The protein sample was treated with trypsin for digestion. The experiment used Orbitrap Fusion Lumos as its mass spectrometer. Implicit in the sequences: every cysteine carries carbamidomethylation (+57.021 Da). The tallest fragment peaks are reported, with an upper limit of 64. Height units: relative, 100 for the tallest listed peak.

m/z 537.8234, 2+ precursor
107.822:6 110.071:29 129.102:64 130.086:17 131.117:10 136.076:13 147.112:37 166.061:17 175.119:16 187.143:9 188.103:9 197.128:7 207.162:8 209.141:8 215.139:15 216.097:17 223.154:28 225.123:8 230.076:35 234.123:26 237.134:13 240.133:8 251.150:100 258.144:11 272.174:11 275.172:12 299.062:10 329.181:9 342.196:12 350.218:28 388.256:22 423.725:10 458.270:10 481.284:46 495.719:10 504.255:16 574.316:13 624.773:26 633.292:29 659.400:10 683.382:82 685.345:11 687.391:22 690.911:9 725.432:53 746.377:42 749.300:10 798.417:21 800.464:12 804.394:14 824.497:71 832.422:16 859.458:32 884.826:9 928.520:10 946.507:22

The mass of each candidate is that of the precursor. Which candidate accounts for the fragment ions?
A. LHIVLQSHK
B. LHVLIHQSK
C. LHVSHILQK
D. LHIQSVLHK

C: LHVSHILQK. Matched ions (b and y): 5 for A, 7 for B, 12 for C and 5 for D.

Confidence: confident, 99%
Peaks accounted for:
110.071	imm H
129.102	y1-H2O
130.086	y1-NH3
147.112	y1
209.141	int HV-CO
223.154	a2
237.134	int HV
251.150	b2
258.144	y2-NH3
275.172	y2
350.218	b3
388.256	y3
481.284	y8++
574.316	b5
659.400	a6
687.391	b6
725.432	y6
800.464	b7
824.497	y7
928.520	b8